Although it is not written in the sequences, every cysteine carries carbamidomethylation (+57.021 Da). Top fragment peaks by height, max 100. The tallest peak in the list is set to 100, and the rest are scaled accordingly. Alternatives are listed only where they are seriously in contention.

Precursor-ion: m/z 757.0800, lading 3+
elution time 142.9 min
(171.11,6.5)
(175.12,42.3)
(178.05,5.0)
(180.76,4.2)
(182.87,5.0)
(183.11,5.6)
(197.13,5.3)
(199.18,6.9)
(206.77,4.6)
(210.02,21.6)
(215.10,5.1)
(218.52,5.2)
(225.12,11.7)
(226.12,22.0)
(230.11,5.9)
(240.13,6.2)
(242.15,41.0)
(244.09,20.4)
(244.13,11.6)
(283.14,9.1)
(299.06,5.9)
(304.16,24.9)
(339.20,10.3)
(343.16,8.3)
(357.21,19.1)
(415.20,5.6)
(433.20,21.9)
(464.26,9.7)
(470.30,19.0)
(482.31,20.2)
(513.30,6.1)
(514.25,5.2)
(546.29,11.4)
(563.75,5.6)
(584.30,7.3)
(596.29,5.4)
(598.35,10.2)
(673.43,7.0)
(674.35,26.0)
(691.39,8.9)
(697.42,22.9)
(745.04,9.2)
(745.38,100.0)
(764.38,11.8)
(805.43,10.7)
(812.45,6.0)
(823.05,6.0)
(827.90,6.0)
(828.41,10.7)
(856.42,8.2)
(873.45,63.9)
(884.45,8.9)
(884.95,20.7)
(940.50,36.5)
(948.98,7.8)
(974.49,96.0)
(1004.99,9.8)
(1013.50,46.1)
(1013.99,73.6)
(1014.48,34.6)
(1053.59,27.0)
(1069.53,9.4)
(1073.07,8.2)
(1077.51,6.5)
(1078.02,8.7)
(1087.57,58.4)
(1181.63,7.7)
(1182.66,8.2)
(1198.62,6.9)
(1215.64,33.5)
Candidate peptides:
- DKIIGAVDQIQLTQAQLEER picked at isotope +1 (confidence 0.90)
Elemental formula: C97H166N28O34
From protein: Caveolae-associated protein 1 (CAVIN1, Q6NZI2)
Protein's organism: Homo sapiens
Precursor neutral mass: 2268.218 Da (M+1 peak)
Interpreted peaks: 175.12 (y1) | 304.16 (y2) | 433.20 (y3) | 546.29 (y4) | 674.35 (y5) | 745.38 (y6) | 873.45 (y7) | 974.49 (y8) | 1087.57 (y9) | 1215.64 (y10) | 244.13 (b2) | 357.21 (b3) | 470.30 (b4) | 598.35 (b6) | 697.42 (b7) | 812.45 (b8) | 940.50 (b9) | 1053.59 (b10) | 415.20 (y3-H2O) | 856.42 (y7-NH3) | 1198.62 (y10-NH3) | 226.12 (b2-H2O) | 339.20 (b3-H2O) | 171.11 (internal IG) | 215.10 (internal VD) | 230.11 (internal TQ) | 242.15 (internal QI) | 244.09 (internal DQ) | 343.16 (internal VDQ)

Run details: The biological source of the sample is Homo sapiens. Sample details: material: saphenous vein tissue; clinical group: varicose vein; extract: 4 M guanidine hydrochloride extract. For these spectra the fragmentation method was HCD.